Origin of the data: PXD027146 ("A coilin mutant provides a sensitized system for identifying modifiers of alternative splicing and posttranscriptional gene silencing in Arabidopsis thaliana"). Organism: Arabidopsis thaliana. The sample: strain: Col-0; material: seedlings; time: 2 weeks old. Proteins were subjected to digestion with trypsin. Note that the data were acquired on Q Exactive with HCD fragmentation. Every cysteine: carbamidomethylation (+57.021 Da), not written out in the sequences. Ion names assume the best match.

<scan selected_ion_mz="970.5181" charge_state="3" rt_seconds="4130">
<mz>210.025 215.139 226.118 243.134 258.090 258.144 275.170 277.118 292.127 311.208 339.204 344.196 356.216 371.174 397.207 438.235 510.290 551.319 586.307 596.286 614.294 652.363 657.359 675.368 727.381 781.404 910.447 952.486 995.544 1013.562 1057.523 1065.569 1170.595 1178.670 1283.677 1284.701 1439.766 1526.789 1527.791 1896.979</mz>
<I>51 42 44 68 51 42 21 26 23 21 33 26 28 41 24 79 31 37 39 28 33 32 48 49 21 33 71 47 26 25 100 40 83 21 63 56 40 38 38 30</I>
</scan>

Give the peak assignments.
- y2 +QK, 275.170
- y3 +Y, 438.235
- y4 +L, 551.319
- y5 +T, 652.363
- y6 +E, 781.404
- y7 +E, 910.447
- y8 +F, 1057.523
- y9 +L, 1170.595
- y10 +I, 1283.677
- y12 +GV, 1439.766
- y13 +S, 1526.789
- y16 +PCL, 1896.979
- b2 +EL, 243.134
- b3 +L, 356.216
- b6 +FTA, 675.368
- b10, 1013.562
- b15, 1527.791
- y2-NH3, 258.144
- b6-H2O, 657.359
- b10-H2O, 995.544
- a2, 215.139
- int. APG, 226.118
- int. PC, 258.090
- int. FE, 277.118
- int. YQ, 292.127
- int. PGAL, 339.204
- int. LPC, 371.174
- int. PGALPC, 596.286
- int. PCLSGV, 614.294

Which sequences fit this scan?
ELLFTAPGALPCLSGVILFEETLYQK (99%)

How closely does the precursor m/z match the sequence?
The calculated m/z comes out at 970.5171, for an error of +1.0 ppm.

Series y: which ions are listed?
y2, y3, y4, y5, y6, y7, y8, y9, y10, y12, y13 and y16.